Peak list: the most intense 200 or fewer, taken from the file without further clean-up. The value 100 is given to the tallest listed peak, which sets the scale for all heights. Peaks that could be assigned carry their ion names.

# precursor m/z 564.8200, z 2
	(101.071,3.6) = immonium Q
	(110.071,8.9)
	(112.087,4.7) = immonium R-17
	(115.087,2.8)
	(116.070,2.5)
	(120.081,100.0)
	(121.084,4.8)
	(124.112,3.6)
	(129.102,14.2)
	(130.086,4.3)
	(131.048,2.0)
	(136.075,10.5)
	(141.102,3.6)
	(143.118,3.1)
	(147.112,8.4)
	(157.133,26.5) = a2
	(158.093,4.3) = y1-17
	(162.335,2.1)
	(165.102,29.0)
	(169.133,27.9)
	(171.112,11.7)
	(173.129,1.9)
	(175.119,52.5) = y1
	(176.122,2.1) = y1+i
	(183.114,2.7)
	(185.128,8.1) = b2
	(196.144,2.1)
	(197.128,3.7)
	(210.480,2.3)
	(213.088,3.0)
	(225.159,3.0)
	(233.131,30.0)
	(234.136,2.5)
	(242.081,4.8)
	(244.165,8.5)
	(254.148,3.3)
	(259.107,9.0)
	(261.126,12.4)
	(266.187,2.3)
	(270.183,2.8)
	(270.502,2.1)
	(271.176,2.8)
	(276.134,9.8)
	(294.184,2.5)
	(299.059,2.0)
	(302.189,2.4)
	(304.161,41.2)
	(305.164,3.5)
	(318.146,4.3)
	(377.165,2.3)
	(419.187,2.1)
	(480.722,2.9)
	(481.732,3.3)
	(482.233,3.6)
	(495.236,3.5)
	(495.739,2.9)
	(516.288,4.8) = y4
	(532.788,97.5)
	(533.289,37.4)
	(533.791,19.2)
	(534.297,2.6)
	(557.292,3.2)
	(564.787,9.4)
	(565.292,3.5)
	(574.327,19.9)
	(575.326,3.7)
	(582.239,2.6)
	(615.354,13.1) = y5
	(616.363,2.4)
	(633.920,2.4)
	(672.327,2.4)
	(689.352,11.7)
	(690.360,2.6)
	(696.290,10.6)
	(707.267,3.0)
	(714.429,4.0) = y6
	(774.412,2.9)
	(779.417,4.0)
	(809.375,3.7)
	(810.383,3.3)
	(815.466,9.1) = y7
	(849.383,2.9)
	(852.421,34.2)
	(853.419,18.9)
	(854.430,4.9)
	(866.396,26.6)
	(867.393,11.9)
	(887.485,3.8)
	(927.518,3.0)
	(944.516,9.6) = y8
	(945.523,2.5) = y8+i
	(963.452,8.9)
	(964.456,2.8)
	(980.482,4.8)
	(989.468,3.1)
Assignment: AIETVVNQVR (prob. 99%)
Modifications: none; Elemental formula: C48H85N15O16; Monoisotopic mass: 1127.6299 Da; Matched intensity: 15%; Backbone bonds with an ion: 6 of 9; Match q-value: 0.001; Organism: Phaeodactylum tricornutum
Looks chimeric with: M[+15.9949]LGINYDER, 2+, precursor 563.76. Ions: b2 261.126, y2 304.161, b3 318.146, y3 419.187, y5 696.290, y6 809.375, y7 866.396

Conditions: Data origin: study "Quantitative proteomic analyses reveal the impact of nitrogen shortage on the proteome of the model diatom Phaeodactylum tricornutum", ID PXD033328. The sample analysed here came from Phaeodactylum tricornutum. Experimental condition: strain: Pt1 CCMP2561; material: cells; time: 7 days. The protease here was trypsin. MS2 spectra: HCD, acquired on Q Exactive HF.